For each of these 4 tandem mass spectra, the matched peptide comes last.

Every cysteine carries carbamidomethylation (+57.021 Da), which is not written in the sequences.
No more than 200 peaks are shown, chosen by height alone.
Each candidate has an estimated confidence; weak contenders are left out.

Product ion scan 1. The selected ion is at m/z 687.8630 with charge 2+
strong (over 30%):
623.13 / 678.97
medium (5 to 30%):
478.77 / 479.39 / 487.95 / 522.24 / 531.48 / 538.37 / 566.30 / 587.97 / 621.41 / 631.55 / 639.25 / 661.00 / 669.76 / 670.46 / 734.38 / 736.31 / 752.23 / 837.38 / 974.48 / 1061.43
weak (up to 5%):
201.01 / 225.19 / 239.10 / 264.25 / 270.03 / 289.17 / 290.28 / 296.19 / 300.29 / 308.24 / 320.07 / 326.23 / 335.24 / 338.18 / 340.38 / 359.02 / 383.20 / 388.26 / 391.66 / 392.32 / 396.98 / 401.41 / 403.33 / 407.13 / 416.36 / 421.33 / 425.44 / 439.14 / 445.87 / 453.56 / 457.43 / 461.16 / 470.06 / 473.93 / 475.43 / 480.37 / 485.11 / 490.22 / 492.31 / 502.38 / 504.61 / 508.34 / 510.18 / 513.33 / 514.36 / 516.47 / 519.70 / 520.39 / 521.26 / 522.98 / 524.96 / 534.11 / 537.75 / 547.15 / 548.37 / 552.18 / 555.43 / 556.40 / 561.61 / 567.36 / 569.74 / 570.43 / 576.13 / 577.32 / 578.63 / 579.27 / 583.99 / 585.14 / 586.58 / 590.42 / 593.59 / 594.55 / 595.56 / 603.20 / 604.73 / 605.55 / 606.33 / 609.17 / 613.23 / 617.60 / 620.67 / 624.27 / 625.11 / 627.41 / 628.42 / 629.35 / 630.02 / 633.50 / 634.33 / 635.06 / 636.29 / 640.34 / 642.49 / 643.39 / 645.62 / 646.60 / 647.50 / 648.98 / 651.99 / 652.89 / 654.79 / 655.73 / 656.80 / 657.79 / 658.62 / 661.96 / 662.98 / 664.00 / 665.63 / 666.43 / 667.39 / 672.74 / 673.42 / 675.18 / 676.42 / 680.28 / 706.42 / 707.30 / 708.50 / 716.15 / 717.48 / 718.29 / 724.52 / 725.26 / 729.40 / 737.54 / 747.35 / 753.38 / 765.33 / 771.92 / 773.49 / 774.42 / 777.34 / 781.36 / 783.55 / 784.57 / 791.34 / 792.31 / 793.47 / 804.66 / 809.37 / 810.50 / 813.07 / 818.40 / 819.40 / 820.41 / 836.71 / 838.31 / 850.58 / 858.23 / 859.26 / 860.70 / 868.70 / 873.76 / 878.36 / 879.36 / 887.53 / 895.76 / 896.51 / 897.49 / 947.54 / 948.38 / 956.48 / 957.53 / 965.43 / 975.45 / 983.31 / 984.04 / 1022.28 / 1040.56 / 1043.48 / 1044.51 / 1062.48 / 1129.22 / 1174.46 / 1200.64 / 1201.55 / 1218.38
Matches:
* LSLSHTLGSSGCR (99%)
Error: +28.6 ppm
Fragment annotation: 392.32 is y3, 487.95 is y9++, 520.39 is b5-H2O, 521.26 is b5-H2O isotope, 522.24 is y10-H2O++, 531.48 is y10++, 538.37 is b5, 566.30 is y5, 567.36 is y5 isotope, 587.97 is y11++, 621.41 is b6-H2O, 623.13 is y6, 624.27 is y6 isotope, 631.55 is y12++, 639.25 is b6, 640.34 is b6 isotope, 678.97 is precursor-H2O++, 734.38 is b7-H2O, 736.31 is y7, 752.23 is b7, 753.38 is b7 isotope, 809.37 is b8, 810.50 is b8 isotope, 837.38 is y8, 838.31 is y8 isotope, 974.48 is y9, 975.45 is y9 isotope, 1061.43 is y10, 1062.48 is y10 isotope

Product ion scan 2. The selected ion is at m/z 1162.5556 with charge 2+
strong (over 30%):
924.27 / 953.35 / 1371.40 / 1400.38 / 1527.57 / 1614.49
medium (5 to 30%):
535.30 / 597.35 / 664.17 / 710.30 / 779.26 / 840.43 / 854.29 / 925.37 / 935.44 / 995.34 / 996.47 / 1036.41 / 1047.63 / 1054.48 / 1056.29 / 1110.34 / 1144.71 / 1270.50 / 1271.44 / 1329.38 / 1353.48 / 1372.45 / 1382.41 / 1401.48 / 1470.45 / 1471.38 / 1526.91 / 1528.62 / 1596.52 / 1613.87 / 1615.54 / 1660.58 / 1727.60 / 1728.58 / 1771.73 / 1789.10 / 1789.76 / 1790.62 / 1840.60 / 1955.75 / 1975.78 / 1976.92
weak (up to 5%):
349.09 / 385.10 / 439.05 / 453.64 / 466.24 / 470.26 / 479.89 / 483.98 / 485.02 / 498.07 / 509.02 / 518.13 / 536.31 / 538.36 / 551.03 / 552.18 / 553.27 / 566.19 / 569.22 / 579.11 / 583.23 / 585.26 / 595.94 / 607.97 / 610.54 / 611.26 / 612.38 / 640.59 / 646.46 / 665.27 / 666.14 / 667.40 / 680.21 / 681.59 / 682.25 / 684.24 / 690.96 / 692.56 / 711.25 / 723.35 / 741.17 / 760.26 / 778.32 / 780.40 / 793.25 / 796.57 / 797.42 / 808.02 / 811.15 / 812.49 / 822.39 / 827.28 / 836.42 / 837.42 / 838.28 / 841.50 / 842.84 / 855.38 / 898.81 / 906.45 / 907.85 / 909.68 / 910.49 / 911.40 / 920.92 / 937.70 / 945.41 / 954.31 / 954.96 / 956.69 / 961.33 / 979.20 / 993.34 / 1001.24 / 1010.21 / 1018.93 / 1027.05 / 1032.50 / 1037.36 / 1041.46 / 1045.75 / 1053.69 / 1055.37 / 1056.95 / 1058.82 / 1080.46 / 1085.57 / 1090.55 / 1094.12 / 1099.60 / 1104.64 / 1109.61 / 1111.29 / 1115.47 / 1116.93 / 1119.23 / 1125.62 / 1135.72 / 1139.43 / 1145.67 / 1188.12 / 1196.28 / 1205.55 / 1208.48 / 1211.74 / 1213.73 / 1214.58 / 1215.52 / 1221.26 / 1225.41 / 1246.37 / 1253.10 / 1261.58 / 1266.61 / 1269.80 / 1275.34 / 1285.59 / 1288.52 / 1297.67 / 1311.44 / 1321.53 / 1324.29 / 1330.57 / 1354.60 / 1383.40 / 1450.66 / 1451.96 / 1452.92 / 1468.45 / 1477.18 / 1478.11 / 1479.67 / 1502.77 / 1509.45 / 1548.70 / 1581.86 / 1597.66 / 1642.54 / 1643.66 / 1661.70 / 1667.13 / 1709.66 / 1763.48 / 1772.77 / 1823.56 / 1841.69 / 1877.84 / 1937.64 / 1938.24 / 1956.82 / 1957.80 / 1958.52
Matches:
* IVGVDLISGVTCDAPYEWSDK (99%)
Error: -3.3 ppm
Fragment annotation: 349.09 is y3, 535.30 is y4, 536.31 is y4 isotope, 597.35 is b6, 664.17 is y5, 665.27 is y5 isotope, 682.25 is a7, 710.30 is b7, 711.25 is b7 isotope, 779.26 is b8-H2O, 780.40 is b8-H2O isotope, 797.42 is b8, 854.29 is b9, 855.38 is b9 isotope, 924.27 is y7, 925.37 is y7 isotope, 935.44 is b10-H2O, 953.35 is b10, 954.31 is b10 isotope, 995.34 is y8, 996.47 is y8 isotope, 1036.41 is b11-H2O, 1037.36 is b11-H2O isotope, 1054.48 is b11, 1055.37 is b11 isotope, 1056.29 is y19++, 1110.34 is y9, 1111.29 is y9 isotope, 1214.58 is b12, 1215.52 is b12 isotope, 1270.50 is y10, 1271.44 is y10 isotope, 1311.44 is b13-H2O, 1353.48 is y11-H2O, 1354.60 is y11-H2O isotope, 1371.40 is y11, 1372.45 is y11 isotope, 1400.38 is b14, 1401.48 is b14 isotope, 1470.45 is y12, 1471.38 is y12 isotope, 1509.45 is y13-H2O, 1527.57 is y13, 1528.62 is y13 isotope, 1596.52 is y14-H2O, 1597.66 is y14-H2O isotope, 1614.49 is y14, 1615.54 is y14 isotope, 1660.58 is b16, 1661.70 is b16 isotope, 1709.66 is y15-H2O, 1727.60 is y15, 1728.58 is y15 isotope, 1771.73 is b17-H2O, 1772.77 is b17-H2O isotope, 1789.76 is b17, 1790.62 is b17 isotope, 1840.60 is y16, 1841.69 is y16 isotope, 1955.75 is y17, 1956.82 is y17 isotope, 1975.78 is b18, 1976.92 is b18 isotope

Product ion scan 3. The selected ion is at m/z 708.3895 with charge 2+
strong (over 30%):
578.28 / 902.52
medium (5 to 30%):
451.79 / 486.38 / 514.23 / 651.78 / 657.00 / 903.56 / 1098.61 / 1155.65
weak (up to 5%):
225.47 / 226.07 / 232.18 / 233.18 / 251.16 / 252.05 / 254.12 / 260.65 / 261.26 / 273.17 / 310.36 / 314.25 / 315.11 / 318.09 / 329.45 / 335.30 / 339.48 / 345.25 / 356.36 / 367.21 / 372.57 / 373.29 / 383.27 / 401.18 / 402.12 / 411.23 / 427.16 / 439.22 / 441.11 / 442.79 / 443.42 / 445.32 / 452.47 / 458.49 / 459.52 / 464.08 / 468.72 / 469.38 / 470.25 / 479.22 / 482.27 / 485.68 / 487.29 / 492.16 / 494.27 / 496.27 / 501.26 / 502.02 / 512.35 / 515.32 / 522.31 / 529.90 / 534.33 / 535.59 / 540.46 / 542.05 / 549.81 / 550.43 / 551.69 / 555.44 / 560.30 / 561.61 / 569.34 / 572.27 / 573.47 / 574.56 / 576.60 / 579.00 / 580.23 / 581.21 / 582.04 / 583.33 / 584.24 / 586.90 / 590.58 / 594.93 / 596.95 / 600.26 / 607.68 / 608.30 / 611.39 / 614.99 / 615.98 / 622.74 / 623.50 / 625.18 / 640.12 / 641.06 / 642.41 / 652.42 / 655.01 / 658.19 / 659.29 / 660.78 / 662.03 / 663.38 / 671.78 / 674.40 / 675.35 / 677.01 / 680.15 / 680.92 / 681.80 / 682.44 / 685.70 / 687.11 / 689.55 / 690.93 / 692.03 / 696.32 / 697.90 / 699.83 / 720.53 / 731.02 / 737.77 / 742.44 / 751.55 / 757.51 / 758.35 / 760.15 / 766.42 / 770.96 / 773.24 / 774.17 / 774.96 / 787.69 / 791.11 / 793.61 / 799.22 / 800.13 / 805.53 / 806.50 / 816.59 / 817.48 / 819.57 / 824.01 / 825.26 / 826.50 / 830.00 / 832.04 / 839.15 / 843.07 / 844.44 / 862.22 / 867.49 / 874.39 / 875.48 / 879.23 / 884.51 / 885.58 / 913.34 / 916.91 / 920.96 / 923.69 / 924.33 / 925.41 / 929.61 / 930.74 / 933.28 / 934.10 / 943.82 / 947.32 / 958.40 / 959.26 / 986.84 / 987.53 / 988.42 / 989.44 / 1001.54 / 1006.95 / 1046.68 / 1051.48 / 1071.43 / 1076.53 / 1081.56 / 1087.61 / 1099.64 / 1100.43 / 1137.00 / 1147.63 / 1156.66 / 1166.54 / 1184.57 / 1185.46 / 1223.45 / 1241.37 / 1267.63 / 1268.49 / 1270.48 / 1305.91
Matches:
* LFGPVPMTDILGR (99%)
Error: +0.1 ppm
Fragment annotation: 232.18 is y2, 451.79 is y8++, 458.49 is y4, 459.52 is y4 isotope, 486.38 is a5, 496.27 is b5-H2O, 514.23 is b5, 515.32 is b5 isotope, 549.81 is y10++, 578.28 is y11++, 583.33 is a6, 651.78 is y12++, 674.40 is y6, 675.35 is y6 isotope, 902.52 is y8, 903.56 is y8 isotope, 1001.54 is y9, 1098.61 is y10, 1099.64 is y10 isotope, 1155.65 is y11, 1184.57 is b11, 1185.46 is b11 isotope

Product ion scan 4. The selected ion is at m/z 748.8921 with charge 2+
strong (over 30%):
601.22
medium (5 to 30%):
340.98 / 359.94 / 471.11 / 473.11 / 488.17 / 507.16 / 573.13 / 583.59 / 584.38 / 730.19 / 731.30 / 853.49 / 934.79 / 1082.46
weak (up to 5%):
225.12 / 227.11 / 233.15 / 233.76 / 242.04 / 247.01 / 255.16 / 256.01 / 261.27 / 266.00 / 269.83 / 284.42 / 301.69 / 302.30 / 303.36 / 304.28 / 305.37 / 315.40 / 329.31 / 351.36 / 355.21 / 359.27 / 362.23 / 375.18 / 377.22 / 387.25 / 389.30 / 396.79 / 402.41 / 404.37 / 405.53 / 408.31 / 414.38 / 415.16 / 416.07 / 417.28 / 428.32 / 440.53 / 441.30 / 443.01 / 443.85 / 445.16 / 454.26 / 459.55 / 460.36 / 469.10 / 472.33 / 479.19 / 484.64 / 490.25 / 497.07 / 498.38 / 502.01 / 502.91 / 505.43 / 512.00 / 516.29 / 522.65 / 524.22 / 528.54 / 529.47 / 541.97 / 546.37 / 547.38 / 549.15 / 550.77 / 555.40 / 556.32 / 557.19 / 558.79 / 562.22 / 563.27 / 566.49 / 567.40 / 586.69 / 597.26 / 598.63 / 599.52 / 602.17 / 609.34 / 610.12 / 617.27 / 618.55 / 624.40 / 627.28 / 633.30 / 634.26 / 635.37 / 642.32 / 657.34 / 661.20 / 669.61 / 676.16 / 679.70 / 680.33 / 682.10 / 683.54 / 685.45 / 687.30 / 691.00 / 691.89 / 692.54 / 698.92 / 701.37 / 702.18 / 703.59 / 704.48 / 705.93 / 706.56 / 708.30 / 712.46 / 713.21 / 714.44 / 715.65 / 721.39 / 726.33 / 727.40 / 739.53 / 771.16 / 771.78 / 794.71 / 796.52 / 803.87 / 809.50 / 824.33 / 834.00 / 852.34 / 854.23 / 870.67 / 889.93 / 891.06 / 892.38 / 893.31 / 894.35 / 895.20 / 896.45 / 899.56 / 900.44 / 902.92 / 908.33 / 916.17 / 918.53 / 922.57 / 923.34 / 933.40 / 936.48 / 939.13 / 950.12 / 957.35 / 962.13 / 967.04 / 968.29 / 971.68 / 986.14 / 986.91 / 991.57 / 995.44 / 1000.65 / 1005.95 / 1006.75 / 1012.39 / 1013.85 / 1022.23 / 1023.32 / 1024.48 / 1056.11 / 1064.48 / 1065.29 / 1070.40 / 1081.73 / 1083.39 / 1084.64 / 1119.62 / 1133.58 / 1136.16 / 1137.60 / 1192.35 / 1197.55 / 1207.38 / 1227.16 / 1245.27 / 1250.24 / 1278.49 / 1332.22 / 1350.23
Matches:
* VSDLPDVELDPAVK (90%)
Error: -4.9 ppm
Fragment annotation: 387.25 is a4, 414.38 is y4, 415.16 is b4, 416.07 is b4 isotope, 541.97 is y10++, 624.40 is y6-H2O, 642.32 is y6, 853.49 is y8-NH3, 1082.46 is y10

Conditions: Sample: Oryza sativa. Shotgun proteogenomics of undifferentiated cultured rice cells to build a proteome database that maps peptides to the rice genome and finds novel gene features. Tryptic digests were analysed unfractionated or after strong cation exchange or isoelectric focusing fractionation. Proteolysis was carried out with trypsin. The mass spectrometer was LTQ Orbitrap. Fragments were measured at unit resolution, so match them within 0.5 m/z.